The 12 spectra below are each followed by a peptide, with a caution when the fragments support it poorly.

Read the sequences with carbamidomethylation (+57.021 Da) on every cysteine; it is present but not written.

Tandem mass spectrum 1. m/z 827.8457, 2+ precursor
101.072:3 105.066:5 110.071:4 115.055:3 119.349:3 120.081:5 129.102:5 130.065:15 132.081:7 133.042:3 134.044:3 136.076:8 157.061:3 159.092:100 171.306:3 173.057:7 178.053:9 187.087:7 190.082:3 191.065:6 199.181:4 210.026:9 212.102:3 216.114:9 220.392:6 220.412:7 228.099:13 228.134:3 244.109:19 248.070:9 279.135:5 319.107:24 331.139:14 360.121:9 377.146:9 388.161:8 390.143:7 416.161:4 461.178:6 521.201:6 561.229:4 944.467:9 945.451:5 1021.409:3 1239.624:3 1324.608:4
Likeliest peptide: not identified

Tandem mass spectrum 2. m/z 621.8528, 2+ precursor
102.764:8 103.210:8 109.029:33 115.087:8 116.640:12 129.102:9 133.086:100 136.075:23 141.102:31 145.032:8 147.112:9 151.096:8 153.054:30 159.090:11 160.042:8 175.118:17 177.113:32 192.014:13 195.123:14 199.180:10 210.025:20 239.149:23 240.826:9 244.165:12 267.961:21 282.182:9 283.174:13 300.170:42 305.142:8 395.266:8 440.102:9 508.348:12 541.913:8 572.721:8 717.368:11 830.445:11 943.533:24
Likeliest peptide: LWLLWADAVR 85%
Annotation:
ion	m/z
Imm-W	159.090
y1	175.118
b2	300.170
y6	717.368
y7	830.445
y8	943.533

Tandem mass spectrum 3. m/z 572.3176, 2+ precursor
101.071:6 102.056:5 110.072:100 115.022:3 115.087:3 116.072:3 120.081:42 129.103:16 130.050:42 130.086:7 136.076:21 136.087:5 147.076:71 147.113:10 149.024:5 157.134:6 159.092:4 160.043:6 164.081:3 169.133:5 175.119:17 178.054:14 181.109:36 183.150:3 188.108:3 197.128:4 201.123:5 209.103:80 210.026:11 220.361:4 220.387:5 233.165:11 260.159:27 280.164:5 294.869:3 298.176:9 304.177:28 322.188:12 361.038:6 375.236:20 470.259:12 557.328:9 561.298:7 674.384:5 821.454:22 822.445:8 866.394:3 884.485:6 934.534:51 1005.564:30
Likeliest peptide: not identified

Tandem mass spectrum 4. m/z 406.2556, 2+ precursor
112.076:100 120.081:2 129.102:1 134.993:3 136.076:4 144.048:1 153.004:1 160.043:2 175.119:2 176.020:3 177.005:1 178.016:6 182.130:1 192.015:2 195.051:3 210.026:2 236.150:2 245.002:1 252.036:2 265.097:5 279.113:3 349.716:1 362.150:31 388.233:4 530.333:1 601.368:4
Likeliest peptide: LPALLER 80%
Annotation:
ion	m/z
y1	175.119
y6++	349.716
y4	530.333
y5	601.368

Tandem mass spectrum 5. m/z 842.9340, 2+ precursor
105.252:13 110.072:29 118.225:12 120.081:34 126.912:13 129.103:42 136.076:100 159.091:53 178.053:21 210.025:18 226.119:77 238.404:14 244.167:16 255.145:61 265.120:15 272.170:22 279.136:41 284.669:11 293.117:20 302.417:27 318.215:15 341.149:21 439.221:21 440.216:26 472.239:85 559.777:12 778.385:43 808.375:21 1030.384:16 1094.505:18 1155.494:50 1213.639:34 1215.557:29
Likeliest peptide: none found

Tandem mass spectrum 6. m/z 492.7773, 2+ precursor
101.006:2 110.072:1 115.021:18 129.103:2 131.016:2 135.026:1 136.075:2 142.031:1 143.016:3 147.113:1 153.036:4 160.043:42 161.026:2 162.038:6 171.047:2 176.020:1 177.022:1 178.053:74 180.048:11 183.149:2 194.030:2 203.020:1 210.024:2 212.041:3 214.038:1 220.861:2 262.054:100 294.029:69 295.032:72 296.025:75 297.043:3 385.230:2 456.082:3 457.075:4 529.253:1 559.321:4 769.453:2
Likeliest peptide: AGSPLGQQVK 50%
Annotation:
ion	m/z
y1-H2O	129.103
y1	147.113
y7++	385.230
y5	559.321
y7	769.453

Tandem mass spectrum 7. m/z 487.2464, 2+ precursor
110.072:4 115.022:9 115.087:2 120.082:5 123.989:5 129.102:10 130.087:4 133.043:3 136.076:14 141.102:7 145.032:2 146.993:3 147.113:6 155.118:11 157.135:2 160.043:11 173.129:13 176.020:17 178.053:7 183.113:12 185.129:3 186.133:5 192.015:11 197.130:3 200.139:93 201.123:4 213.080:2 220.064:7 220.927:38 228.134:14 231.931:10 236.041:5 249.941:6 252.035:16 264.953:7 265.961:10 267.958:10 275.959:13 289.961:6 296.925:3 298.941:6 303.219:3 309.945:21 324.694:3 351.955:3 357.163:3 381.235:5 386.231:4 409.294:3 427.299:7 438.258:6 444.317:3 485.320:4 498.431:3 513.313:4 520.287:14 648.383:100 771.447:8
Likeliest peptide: no confident match

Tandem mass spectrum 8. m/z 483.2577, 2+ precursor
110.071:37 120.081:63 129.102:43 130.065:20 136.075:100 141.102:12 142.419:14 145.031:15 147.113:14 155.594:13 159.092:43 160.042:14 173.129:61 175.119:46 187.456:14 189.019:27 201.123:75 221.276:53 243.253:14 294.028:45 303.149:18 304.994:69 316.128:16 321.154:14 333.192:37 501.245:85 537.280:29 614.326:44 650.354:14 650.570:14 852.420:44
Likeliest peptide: LSDIGFWK 95%
Annotation:
ion	m/z
Imm-F	120.081
y1-H2O	129.102
y1	147.113
Imm-W	159.092
a2	173.129
b2	201.123
y2	333.192
y4	537.280
y7	852.420

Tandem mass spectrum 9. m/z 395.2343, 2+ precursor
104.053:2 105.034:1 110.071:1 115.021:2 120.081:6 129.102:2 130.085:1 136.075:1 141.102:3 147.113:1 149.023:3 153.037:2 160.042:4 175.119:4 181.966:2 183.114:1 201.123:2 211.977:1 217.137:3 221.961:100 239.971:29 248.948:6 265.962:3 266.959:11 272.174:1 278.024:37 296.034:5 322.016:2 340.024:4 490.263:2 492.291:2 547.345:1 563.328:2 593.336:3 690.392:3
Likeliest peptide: VPTGFLR 80%
Annotation:
ion	m/z
Imm-F	120.081
y1	175.119
y4	492.291
y5	593.336
y6	690.392

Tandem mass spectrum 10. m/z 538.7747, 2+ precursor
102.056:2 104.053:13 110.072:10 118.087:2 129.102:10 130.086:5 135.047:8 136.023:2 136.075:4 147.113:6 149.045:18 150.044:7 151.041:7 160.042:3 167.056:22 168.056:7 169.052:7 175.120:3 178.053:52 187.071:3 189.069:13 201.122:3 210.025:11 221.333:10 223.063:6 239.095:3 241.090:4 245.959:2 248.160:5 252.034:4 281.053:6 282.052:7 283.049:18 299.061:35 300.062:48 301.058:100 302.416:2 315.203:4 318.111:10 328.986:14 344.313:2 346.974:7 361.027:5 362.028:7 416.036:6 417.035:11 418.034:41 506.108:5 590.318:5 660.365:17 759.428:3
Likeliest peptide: MGEVGAGQVTK 75%
Annotation:
ion	m/z
Imm-E	102.056
Imm-M	104.053
y1-H2O	129.102
y1-NH3	130.086
y1	147.113
b2	189.069
y2	248.160
b3	318.111
y7	660.365
y8	759.428

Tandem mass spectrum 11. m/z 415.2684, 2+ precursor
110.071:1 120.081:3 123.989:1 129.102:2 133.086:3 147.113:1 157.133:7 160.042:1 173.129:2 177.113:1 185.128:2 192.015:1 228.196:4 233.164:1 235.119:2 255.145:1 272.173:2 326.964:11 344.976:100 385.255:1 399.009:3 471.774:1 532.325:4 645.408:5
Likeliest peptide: ALLFIPR 75%
Annotation:
ion	m/z
Imm-F	120.081
a2	157.133
b2	185.128
y2-NH3	255.145
y2	272.173
y3	385.255
y4	532.325
y5	645.408

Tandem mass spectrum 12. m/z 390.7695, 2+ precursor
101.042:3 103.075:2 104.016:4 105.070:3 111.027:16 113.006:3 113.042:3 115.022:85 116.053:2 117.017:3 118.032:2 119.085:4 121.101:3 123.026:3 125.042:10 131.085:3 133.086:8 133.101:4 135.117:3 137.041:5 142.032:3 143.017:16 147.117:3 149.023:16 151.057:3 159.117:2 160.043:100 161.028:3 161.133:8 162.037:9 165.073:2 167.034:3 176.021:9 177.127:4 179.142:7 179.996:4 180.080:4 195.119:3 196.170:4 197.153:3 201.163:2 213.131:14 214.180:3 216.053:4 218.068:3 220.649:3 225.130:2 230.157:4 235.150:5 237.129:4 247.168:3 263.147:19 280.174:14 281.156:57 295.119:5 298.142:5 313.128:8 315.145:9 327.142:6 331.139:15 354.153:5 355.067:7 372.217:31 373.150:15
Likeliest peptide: no confident match

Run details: Proteolysis: trypsin. The data come from Orbitrap Fusion. Fragments with a clear isotope pattern were recalculated as singly charged ions.